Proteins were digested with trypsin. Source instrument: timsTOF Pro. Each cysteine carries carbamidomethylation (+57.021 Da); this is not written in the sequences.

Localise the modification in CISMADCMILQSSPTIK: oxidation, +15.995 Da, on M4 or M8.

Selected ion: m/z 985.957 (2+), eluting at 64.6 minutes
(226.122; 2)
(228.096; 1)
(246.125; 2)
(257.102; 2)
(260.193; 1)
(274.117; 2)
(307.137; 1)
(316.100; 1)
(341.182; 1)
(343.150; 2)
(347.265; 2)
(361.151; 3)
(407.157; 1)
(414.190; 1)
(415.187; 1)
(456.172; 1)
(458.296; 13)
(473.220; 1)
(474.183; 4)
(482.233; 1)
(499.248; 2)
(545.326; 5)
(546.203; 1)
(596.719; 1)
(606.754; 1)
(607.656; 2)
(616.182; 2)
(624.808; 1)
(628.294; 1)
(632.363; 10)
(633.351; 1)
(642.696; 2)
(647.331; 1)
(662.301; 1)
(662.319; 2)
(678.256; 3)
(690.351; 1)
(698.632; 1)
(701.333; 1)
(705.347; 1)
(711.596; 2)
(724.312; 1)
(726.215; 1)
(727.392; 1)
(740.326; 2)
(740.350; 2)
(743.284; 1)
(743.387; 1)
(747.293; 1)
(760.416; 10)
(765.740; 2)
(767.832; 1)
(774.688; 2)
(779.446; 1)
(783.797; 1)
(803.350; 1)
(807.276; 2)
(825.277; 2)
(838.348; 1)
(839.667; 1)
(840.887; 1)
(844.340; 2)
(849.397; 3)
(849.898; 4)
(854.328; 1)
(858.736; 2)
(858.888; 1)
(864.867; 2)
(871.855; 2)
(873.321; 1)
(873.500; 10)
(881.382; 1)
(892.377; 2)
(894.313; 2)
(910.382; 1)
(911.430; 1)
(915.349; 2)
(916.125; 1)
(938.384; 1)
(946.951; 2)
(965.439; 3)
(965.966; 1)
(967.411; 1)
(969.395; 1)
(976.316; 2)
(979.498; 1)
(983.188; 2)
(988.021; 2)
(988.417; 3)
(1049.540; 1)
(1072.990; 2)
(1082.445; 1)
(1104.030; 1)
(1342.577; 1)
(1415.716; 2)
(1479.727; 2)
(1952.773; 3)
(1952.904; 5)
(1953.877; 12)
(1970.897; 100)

Site = M8; peptide = CISMADCM(+15.99)ILQSSPTIK. b(6) at 678.256, y(13)²⁺ at 740.350 and y(13) at 1479.727 can be matched with the modification on M8, but not with it on M4.

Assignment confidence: firm
Assignments: 260.193 = y(2), 458.296 = y(4), 545.326 = y(5), 632.363 = y(6), 760.416 = y(7), 873.500 = y(8), 647.331 = y(11)²⁺, 1479.727 = y(13), 740.350 = y(13)²⁺, 849.397 = y(15)²⁺, 274.117 = b(2), 361.151 = b(3), 678.256 = b(6), 743.387 = y(7)-NH3, 1415.716 = y(13)-CH4SO, 840.887 = y(15)-NH3²⁺, 343.150 = b(3)-H2O, 474.183 = b(4)-H2O, 246.125 = a(2), 1970.897 = precursor, 849.898 = y(15)²⁺+i